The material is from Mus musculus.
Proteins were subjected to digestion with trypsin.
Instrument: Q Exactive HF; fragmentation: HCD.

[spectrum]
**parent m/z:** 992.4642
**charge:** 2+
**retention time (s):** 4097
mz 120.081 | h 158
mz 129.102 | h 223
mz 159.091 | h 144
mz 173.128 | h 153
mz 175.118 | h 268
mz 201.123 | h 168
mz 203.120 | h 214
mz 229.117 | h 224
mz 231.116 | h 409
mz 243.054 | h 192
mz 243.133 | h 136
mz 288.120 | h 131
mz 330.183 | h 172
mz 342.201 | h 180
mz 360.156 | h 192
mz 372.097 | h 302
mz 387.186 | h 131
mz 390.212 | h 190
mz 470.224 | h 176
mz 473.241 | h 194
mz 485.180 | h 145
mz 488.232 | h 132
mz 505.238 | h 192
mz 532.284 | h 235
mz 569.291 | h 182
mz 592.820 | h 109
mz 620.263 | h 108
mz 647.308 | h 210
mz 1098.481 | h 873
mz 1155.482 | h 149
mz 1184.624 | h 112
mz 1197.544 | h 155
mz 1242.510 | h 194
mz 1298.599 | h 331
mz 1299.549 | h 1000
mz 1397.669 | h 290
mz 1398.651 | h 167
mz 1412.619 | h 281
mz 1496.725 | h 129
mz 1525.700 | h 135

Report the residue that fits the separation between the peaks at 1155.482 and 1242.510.
A gap of 87.028 fits serine (S), residue mass 87.032.

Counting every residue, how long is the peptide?
18 amino acid residues.

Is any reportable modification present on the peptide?
Yes, modified as follows: deamidation on N13.

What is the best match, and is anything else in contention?
VMVELLGSYTEDN[Deamidated]ASQAR - almost certain

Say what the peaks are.
y1 (175.118) | a2 (203.120) | b2 (231.116) | b3 (330.183) | int VEL (342.201) | int MVE (360.156) | int MVEL (473.241) | y5 (532.284) | y6 (647.308) | y10 (1155.482) | y11 (1242.510) | y12 (1299.549) | y13 (1412.619) | y14 (1525.700)

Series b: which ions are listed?
b2 and b3.